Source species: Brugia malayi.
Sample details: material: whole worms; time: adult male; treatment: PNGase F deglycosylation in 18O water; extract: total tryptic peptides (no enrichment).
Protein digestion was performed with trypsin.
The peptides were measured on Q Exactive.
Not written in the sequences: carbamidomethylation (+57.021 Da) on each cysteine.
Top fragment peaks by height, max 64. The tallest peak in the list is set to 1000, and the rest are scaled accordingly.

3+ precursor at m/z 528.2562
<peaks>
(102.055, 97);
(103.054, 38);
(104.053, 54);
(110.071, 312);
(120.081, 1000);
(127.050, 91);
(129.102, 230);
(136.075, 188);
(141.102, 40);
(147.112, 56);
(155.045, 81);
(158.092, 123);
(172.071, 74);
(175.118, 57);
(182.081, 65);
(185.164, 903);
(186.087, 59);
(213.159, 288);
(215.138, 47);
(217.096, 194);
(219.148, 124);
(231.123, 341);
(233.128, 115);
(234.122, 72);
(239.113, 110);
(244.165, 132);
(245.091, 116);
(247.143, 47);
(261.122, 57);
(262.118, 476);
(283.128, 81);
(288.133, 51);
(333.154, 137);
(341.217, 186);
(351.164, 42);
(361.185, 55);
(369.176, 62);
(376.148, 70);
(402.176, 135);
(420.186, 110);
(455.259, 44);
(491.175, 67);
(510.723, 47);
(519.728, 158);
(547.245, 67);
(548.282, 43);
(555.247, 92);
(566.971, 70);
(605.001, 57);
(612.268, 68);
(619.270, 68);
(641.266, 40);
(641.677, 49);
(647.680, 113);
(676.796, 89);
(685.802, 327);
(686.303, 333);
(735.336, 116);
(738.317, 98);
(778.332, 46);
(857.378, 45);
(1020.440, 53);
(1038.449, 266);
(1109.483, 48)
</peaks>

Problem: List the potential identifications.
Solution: IVFNAPYDDKHTY - confident

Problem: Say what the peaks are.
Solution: 182.081 -> y1; 283.128 -> y2; 420.186 -> y3; 548.282 -> y4; 778.332 -> y6; 1038.449 -> y8; 519.728 -> y8(2+); 1109.483 -> y9; 555.247 -> y9(2+); 612.268 -> y10(2+); 685.802 -> y11(2+); 735.336 -> y12(2+); 213.159 -> b2; 402.176 -> y3-18; 1020.440 -> y8-18; 510.723 -> y8-18(2+); 676.796 -> y11-18(2+); 185.164 -> a2; 158.092 -> internal NA-28; 186.087 -> internal NA; 219.148 -> internal VF-28; 233.128 -> internal PY-28; 234.122 -> internal FN-28; 239.113 -> internal HT; 247.143 -> internal VF; 261.122 -> internal PY; 262.118 -> internal FN; 333.154 -> internal FNA; 361.185 -> internal VFN; 376.148 -> internal PYD; 491.175 -> internal PYDD; 619.270 -> internal PYDDK; 110.071 -> imm(H); 120.081 -> imm(F); 136.075 -> imm(Y); 686.303 -> y11(2+) iso1

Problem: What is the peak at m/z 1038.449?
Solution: For m/z 1038.449, the assignment is y8: the last 8 residues (PYDDKHTY), charge 1+.

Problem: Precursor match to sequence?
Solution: The expected m/z is 528.2561, making the error +0.3 ppm.

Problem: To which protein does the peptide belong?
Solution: Major sperm protein (A0A5S6PMP6), residues 18 to 30 (other genes whose proteins hold it: 2).

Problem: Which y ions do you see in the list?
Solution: y1, y2, y3, y4, y6, y8, y9, y10, y11 and y12.